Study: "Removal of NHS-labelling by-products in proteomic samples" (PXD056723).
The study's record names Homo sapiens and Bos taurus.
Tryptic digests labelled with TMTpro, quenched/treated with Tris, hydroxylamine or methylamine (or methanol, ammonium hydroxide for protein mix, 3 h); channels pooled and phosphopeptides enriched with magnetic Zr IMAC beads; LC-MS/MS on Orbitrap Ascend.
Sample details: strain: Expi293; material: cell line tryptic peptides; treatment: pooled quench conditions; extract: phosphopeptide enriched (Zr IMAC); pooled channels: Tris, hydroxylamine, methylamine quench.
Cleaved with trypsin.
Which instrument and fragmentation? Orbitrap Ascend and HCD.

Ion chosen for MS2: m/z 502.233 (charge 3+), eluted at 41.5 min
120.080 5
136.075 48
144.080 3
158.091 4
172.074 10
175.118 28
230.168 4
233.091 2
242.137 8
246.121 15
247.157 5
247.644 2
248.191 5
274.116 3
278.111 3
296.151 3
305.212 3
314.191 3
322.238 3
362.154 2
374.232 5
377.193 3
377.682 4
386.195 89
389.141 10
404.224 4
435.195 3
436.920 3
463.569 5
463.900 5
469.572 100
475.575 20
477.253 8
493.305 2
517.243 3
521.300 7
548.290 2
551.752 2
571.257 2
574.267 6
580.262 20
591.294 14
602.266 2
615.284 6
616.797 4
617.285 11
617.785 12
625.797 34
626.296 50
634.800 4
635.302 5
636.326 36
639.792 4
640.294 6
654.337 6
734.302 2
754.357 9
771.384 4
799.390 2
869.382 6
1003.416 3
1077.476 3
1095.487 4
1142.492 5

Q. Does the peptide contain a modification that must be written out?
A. Yes. To report: a TMTpro tag on the N-terminus and phosphorylation on S1.

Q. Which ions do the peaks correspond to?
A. immonium F = 120.080, immonium Y = 136.075, y1-NH3 = 158.091, y1 = 175.118, y3 2+ = 247.644, internal-YN = 278.111, y4-NH3 2+ = 296.151, intact tag = 305.212, y2-NH3 = 314.191, y5-NH3 2+ = 377.682, y5 2+ = 386.195, y6-NH3 2+ = 435.195, precursor-H3PO4 3+ = 469.572, y3-NH3 = 477.253, y7 2+ = 517.243, b2-H3PO4 = 521.300, y4-NH3 = 591.294, b7-H3PO4 2+ = 616.797, b3-H3PO4 = 636.326, b3 = 734.302, y5-NH3 = 754.357, y5 = 771.384, b4-H3PO4 = 799.390, y6-NH3 = 869.382

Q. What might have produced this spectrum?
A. (+304.21)-S(+79.97)FDYNYRR
Conf.: confident, 99%

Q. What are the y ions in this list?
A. y1, y3, y5 and y7.

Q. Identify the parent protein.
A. Serine/arginine-rich splicing factor 10 (SRSF10, O75494, Homo sapiens), residues 133 to 140; it is shared, with other genes numbering 1.